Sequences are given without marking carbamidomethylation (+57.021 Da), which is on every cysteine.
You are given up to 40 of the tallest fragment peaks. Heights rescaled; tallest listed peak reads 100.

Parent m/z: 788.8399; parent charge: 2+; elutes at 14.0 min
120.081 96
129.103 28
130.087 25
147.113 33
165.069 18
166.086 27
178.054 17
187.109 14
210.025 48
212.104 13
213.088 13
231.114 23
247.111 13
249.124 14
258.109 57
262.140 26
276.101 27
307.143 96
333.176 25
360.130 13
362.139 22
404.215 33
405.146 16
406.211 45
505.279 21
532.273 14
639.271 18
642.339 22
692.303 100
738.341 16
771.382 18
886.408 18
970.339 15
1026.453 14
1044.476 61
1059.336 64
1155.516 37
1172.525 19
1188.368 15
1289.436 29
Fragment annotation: 147.113 (y1 +K), 307.143 (y2 +C), 406.211 (y3 +V), 505.279 (y4 +V), 642.339 (y5 +H), 771.382 (y6 +E), 886.408 (y7 +D), 1044.476 (y9 +GT), 258.109 (b2 +[+43.0058]-DV), 405.146 (b3 +M[+15.9949]), 129.103 (y1-H2O), 130.087 (y1-NH3), 1155.516 (y10-NH3)
Proposed sequence: [+43.0058]-DVM[+15.9949]QGTDEHVVCK, probability 80%; else something unlisted, probability 20%
Precursor neutral mass: 1575.665 Da

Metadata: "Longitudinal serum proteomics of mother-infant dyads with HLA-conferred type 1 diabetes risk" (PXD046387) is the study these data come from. Biological source: Homo sapiens. Sample details: material: serum; clinical group: HLA-conferred type 1 diabetes risk. Proteins were subjected to digestion with trypsin. Which instrument and fragmentation? Q Exactive HF and HCD.